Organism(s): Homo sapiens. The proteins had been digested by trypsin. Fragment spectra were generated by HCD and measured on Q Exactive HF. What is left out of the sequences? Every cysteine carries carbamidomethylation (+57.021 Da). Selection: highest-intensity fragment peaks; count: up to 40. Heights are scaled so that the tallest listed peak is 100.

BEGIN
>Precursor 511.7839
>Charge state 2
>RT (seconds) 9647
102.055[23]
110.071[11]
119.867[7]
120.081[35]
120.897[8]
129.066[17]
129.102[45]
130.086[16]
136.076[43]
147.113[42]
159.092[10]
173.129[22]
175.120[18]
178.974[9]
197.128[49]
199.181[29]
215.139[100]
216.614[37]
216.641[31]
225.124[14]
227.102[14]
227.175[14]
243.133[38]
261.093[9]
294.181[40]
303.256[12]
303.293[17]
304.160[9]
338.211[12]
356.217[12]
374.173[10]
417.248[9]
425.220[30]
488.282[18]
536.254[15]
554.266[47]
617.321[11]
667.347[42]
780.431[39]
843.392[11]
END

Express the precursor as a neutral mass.
1021.553 Da. Working: subtract the proton mass 1.00728 from the m/z, then multiply by 2.

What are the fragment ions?
102.06 [a1], 120.08 [Imm-F], 129.10 [y1-H2O], 130.09 [y1-NH3], 147.11 [y1], 199.18 [internal-IL-CO], 215.14 [a2], 225.12 [b2-H2O], 227.18 [internal-IL], 243.13 [b2], 294.18 [y2], 338.21 [b3-H2O], 356.22 [b3], 374.17 [internal-LEM], 425.22 [y3], 536.25 [y4-H2O], 554.27 [y4], 667.35 [y5], 780.43 [y6]

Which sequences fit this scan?
EILLEMFK
Confidence: very high

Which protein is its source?
Threonine--tRNA ligase 2, cytoplasmic (TARS3, A2RTX5), residues 303 to 310.